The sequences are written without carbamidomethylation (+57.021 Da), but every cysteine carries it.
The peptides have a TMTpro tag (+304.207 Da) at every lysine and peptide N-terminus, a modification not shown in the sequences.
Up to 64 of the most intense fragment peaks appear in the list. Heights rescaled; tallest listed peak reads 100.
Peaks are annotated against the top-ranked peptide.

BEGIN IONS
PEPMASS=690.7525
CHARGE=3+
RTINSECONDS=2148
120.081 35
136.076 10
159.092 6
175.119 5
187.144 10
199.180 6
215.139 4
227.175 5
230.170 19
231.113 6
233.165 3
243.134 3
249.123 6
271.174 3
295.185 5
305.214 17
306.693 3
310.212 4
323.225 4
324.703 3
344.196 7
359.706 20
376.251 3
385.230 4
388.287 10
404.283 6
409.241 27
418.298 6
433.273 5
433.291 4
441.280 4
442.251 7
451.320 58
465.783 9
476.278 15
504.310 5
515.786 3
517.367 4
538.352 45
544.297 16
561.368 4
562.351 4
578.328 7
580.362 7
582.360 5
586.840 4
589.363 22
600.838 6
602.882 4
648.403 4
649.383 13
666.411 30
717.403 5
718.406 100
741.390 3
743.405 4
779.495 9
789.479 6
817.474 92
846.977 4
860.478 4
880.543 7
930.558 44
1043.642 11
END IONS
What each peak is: 120.081 imm(F), 187.144 int(TI-CO), 199.180 int(LL-CO), 215.139 int(TI), 227.175 int(LL), 231.113 int(FT-H2O), 243.134 int(LE), 249.123 int(FT), 305.214 intact tag, 324.703 y3-H2O++, 451.320 y1, 476.278 b2, 538.352 y2, 561.368 a3, 589.363 b3, 648.403 y3-H2O, 649.383 y3-NH3, 666.411 y3, 718.406 b4, 779.495 y4, 789.479 y11-NH3++, 817.474 b5, 880.543 y5, 930.558 b6, 1043.642 b7
Candidate peptides:
1. GNLEVLLFTIQSK (very strong, 99%)
Molecular formula: C83[13C]14H162N18[15N]4O26; Calculated monoisotopic mass: 2069.2382 Da; Error: -1.2 ppm; Explained intensity: 68%; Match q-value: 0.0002; Neutral mass: 2069.236 Da; Order not shown by the fragments: G1-N2

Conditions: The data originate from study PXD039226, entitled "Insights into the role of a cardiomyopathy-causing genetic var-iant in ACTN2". organism=Mus musculus. Recorded for this sample: strain: C57BL/6J; material: embryonic heart ventricle; time: embryonic day 15.5; multiplexed genotypes: wild type and homozygous Actn2 p.Met228Thr (6 each). Cleavage enzyme: trypsin. Instrument = Q Exactive HF.